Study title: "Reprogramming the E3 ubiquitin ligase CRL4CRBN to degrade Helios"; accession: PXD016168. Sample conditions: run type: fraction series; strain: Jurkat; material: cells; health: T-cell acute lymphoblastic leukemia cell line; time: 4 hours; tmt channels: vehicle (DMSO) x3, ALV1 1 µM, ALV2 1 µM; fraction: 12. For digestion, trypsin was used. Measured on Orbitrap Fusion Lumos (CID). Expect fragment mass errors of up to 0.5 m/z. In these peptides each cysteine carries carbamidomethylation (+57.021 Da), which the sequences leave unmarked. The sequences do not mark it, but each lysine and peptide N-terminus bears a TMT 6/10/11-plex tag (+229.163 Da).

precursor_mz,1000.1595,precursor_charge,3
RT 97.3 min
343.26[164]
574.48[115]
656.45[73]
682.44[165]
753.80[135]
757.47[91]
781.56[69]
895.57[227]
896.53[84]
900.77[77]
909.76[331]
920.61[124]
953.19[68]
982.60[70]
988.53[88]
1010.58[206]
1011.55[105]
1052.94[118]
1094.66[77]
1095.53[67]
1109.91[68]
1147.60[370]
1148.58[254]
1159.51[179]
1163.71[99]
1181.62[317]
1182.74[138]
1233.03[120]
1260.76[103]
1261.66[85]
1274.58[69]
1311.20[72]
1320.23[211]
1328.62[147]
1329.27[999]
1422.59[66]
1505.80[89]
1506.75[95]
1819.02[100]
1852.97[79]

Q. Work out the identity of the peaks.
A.
mz,ion
1147.60,y10
909.76,y18^2+
1181.62,b9
1148.58,y10 isotope
895.57,y8
1010.58,y9
1159.51,b21^2+
682.44,y6
343.26,b1
1328.62,y26^2+
1182.74,b9 isotope
753.80,y14^2+
920.61,b6
1233.03,b22^2+
1052.94,b19^2+
574.48,y10^2+ or y17^3+
1011.55,y9 isotope
1260.76,y11
1506.75,y14 isotope
757.47,b5
1505.80,y14
1261.66,y11 isotope
896.53,y8 isotope
1094.66,b8
656.45,b4
781.56,y7
1109.91,b20^2+
953.19,y19^2+
1095.53,b8 isotope
1422.59,b12

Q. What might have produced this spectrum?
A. IPSETYSSSPSGAGSTLHDNVFTSTAR
Assignment confidence: 0.99

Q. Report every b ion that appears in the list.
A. b1, b4, b5, b6, b8, b9, b12, b19, b20, b21 and b22.

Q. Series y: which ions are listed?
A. y6, y7, y8, y9, y10, y11, y14, y18, y19 and y26.

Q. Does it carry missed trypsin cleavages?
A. Missed sites: 0.

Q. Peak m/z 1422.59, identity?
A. That's b12 at m/z 1422.59, in other words the first 12 residues (IPSETYSSSPSG), charge 1+.